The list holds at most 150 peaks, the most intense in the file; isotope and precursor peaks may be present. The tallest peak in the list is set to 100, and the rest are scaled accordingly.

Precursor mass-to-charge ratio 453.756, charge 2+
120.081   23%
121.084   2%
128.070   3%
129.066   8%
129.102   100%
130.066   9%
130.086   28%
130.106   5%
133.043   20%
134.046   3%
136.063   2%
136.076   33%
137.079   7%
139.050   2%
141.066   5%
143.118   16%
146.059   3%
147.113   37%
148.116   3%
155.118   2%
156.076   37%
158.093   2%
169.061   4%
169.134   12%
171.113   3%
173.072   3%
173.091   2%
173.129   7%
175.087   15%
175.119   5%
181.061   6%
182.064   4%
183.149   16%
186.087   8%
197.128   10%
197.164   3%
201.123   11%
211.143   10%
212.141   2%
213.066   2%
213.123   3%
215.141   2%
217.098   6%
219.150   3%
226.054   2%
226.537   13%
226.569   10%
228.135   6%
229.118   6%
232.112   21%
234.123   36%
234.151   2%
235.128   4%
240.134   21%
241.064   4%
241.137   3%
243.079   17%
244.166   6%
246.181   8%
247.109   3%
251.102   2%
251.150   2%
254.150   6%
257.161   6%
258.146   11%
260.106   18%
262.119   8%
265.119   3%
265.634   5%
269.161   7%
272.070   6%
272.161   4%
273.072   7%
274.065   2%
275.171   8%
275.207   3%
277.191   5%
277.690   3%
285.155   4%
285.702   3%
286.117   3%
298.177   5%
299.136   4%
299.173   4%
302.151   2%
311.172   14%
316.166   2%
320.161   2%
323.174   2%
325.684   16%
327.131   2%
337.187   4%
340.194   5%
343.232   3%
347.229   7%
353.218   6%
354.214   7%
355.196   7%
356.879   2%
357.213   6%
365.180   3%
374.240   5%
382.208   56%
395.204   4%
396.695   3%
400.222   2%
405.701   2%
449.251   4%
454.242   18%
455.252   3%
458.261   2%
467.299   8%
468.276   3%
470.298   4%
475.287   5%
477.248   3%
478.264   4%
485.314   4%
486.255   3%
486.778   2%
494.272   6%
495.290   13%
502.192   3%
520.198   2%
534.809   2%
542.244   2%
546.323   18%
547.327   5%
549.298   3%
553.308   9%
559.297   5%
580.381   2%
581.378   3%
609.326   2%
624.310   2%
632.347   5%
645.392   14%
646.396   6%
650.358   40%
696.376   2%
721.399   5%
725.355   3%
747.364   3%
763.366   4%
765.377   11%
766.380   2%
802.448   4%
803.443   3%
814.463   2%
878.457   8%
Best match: NFVATVQK (very high, 99%)
Formula: C41H67N11O12
Calculated mass: 905.4971 Da
Bond coverage: 6 of 7
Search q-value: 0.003
Protein: Glucose-1-phosphate thymidylyltransferase (Ferpe_1103, H9UCG4)
Position in protein: 256-263
Taxon: Fervidobacterium pennivorans
Measured neutral mass: 905.497 Da
Peptide ends: one end was not made by the enzyme
Stretches of unproven order: N1-F2
Marked peaks: immonium F = 120.081, immonium F+i = 121.084, y1-18 = 129.102, y1-17 = 130.086, y1-18+i = 130.106, y1 = 147.113, y1+i = 148.116, a2 = 234.123, a2+i = 235.128, y2-18 = 257.161, y2-17 = 258.146, b2 = 262.119, y2 = 275.171, y3-17 = 357.213, y3 = 374.240, y4-17 = 458.261, y4 = 475.287, y5 = 546.323, y5+i = 547.327, y6 = 645.392, y6+i = 646.396

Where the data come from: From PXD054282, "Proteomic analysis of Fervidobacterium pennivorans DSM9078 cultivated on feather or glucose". Sample origin: Fervidobacterium pennivorans DSM 9078. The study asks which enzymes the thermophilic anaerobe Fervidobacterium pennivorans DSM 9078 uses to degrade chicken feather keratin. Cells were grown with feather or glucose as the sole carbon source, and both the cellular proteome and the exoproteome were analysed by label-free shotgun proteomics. Recorded for this sample: strain: DSM 9078; genome: CP003260. Proteolysis: trypsin. Instrument used: Orbitrap Exploris 480.